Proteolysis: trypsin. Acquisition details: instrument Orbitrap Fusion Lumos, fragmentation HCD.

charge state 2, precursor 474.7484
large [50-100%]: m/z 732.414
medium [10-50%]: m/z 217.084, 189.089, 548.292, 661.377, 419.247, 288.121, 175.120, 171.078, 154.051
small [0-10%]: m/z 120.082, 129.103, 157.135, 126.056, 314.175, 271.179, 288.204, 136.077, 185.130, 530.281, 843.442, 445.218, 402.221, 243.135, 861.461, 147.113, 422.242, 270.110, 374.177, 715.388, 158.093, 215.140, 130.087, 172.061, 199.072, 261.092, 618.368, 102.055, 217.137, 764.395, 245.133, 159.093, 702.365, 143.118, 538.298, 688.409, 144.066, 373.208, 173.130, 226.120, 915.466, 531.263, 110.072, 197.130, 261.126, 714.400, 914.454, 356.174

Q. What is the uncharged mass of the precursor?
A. 947.482 Da, the result of (m/z minus 1.00728) times 2.

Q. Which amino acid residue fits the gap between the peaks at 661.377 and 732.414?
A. The spacing of 71.037 matches alanine (A), whose residue mass is 71.037.

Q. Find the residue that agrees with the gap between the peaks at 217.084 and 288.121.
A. A gap of 71.037 fits alanine (A), residue mass 71.037.

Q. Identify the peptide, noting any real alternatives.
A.
1. SEALEMIR (99%)

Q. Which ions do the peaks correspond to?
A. imm. E (102.055) | internal-AL-CO (157.135) | y1-NH3+ (158.093) | y1+ (175.120) | internal-AL (185.130) | a2+ (189.089) | b2-H2O+ (199.072) | internal-LE-CO (215.140) | b2+ (217.084) | internal-MI-CO (217.137) | internal-LE (243.135) | internal-MI (245.133) | internal-EM (261.092) | b3-H2O+ (270.110) | y2-NH3+ (271.179) | b3+ (288.121) | y2+ (288.204) | internal-EAL (314.175) | internal-LEM (374.177) | y3-NH3+ (402.221) | y3+ (419.247) | internal-ALEM (445.218) | y4-H2O+ (530.281) | y4-NH3+ (531.263) | y4+ (548.292) | y5+ (661.377) | y6-H2O+ (714.400) | y6-NH3+ (715.388) | y6+ (732.414) | y7-H2O+ (843.442) | y7+ (861.461)

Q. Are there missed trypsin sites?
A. No.

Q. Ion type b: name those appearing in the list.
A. b2 and b3.